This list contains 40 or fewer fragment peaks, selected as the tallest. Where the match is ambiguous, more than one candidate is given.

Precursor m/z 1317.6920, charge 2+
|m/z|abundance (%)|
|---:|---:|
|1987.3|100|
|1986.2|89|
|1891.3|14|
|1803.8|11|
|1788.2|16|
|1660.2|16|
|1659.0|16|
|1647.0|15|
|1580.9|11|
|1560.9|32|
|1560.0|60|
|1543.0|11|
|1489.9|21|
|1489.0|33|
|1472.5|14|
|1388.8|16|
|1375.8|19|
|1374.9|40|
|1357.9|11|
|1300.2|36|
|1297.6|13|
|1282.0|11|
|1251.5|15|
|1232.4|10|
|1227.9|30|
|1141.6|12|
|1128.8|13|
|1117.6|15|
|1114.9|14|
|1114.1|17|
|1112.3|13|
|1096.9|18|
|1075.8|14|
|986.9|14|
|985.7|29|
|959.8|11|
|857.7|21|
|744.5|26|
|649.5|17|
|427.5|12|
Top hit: VK[Label:13C(6)15N(2)]NGLEPTEVANFLEQLSTEIER[Label:13C(6)15N(4)]
ID confidence: almost certain, 99%
Mods: a heavy SILAC label on K2 and a heavy SILAC label on R23; Calculated monoisotopic mass: 2633.3667 Da; Error: +1.0 ppm; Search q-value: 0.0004; Precursor neutral mass: 2633.369 Da
Peak annotations: 427.5 y3 | 649.5 b6 | 744.5 y6 | 857.7 y7 | 959.8 b9-NH3 | 985.7 y8 | 1075.8 b10 | 1114.9 y9 or y19 2+ | 1128.8 b11-H2O | 1227.9 y10 | 1357.9 y11-NH3 | 1374.9 y11 | 1375.8 y11 iso1 | 1489.0 y12 | 1489.9 y12 iso1 | 1543.0 y13-NH3 | 1560.0 y13 | 1560.9 y13 iso1 | 1659.0 y14 | 1788.2 y15 | 1891.3 b17 | 1986.2 y17 | 1987.3 y17 iso1

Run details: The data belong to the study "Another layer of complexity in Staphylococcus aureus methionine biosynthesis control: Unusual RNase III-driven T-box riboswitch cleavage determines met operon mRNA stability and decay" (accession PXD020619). Sample: Staphylococcus aureus subsp. aureus str. Newman. The sample: strain: Newman; material: cells; medium: chemically defined medium without methionine; treatment: methionine addition after methionine deprivation; dose: 10 mM methionine. Peptides were produced with trypsin as the protease. Fragment tolerance: 0.5 m/z.